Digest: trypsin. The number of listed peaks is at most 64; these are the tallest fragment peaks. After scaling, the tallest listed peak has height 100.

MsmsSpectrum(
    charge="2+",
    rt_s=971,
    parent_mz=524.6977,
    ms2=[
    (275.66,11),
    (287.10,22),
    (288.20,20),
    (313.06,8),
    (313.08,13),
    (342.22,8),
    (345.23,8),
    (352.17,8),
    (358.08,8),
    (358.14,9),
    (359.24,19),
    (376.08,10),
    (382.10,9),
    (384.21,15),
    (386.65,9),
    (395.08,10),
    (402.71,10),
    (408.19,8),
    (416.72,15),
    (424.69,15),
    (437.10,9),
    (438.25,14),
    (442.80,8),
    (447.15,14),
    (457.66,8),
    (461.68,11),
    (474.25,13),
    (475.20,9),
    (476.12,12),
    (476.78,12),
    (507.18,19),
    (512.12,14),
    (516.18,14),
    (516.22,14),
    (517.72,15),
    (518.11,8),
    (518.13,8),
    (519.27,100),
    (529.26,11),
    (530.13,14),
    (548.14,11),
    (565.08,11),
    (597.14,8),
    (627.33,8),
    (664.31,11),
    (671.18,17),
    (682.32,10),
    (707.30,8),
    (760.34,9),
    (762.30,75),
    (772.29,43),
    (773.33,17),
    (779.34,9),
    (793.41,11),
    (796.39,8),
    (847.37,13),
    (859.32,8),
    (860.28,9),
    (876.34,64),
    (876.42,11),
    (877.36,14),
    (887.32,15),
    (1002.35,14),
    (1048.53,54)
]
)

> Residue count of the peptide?
Peptide length = 8 residues.

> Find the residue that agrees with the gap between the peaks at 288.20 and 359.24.
It works out to 71.04, which fits alanine (A) (residue mass 71.04).

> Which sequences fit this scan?
1. GDNY[+79.9663]C[+57.0215]ALR (confidence 0.99)

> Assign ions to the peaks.
287.10 -> b3; 288.20 -> y2; 342.22 -> y3-17; 359.24 -> y3; 512.12 -> b4-18; 516.18 -> precursor-17^2; 518.11 -> NY[+79.9663]C[+57.0215] internal; 519.27 -> y4; 530.13 -> b4; 762.30 -> y5; 859.32 -> y6-17; 876.34 -> y6